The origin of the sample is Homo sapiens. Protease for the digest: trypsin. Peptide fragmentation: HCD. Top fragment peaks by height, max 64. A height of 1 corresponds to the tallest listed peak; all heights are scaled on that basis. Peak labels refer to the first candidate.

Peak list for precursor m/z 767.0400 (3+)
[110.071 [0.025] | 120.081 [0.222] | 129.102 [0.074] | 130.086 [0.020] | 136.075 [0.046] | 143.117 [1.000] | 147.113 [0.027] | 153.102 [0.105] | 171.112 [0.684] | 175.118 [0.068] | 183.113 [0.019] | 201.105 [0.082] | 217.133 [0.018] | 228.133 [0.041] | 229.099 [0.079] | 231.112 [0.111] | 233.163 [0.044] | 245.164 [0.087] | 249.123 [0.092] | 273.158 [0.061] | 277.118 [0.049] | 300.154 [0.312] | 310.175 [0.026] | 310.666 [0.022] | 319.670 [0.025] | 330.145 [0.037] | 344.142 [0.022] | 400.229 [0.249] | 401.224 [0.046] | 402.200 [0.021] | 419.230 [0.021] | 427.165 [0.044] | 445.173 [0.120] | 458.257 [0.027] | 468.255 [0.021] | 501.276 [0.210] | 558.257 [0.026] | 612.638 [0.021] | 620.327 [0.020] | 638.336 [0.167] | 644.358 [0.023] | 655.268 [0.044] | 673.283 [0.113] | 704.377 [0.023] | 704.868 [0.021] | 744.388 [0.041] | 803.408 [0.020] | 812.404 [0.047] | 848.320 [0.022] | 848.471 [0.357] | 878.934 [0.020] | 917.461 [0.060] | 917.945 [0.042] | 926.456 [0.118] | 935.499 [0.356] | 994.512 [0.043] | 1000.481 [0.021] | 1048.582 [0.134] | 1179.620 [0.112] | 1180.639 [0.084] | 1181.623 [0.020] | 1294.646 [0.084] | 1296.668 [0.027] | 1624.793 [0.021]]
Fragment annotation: y1+ +R at 175.118, y3+ +PQ at 400.229, y4+ +T at 501.276, y5+ +H at 638.336, y5++ at 319.670, y7+ +PI at 848.471, y8+ +S at 935.499, y8++ at 468.255, y9+ +L at 1048.582, y10+ +M at 1179.620, y11+ +D at 1294.646, y12++ +L at 704.377, y14++ +TD at 812.404, y16++ +PM at 926.456, b2+ +GL at 171.112, b3+ +E at 300.154, y5-H2O+ at 620.327, y5-H2O++ at 310.666, y14-H2O++ at 803.408, y16-NH3++ at 917.945, b2-H2O+ at 153.102, a2+ at 143.117, internal PM-CO at 201.105, internal PM at 229.099, internal EF-CO at 249.123, internal EF at 277.118, internal PMT at 330.145, internal DLD at 344.142, internal PMTD at 445.173, internal PMTDL at 558.257, internal PMTDLD at 673.283, immonium H at 110.071, immonium F at 120.081
Suggested sequence: GLEFPMTDLDMLSPIHTPQR at M+1
How sure: fairly high, 90%
PTMs: none
Monoisotopic mass: 2297.1184 Da
Explained intensity: 81%
Protein's organism: Homo sapiens
Order taken from the database: G1-L2, P5-M6, T7-D8, P14-I15, P18-Q19